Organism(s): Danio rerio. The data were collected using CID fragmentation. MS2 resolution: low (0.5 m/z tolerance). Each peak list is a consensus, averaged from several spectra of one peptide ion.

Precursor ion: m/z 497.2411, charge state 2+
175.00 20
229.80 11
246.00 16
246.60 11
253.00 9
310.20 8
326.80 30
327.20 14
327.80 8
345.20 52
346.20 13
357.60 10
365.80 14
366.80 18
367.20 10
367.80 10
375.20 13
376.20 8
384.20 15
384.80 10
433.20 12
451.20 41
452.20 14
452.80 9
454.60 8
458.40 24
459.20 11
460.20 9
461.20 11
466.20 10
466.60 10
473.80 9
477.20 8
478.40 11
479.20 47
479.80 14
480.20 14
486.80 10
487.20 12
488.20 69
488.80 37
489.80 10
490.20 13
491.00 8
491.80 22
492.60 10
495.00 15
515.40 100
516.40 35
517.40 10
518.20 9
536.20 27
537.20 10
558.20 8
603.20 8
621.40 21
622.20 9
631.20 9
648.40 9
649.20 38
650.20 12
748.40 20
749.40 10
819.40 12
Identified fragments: y1 = 175.00, y2 = 246.00, y3 = 345.20, y4 = 458.40, y4++ = 229.80, y5 = 515.40, y6++ = 326.80, b4 = 479.20, b5 = 536.20, b6 = 649.20, b7 = 748.40, b8 = 819.40, b4-H2O = 461.20, b6-H2O = 631.20, p-H2O++ = 488.20, y5 iso1 = 516.40, b5 iso1 = 537.20, b6 iso1 = 650.20, b7 iso1 = 749.40
Best match: Q[Gln->pyro-Glu]DDHGIVAR
Conf.: 0.99
Calculated monoisotopic mass: 992.4676 Da | Share of listed intensity explained: 50% | Order not shown by the fragments: Q1-D3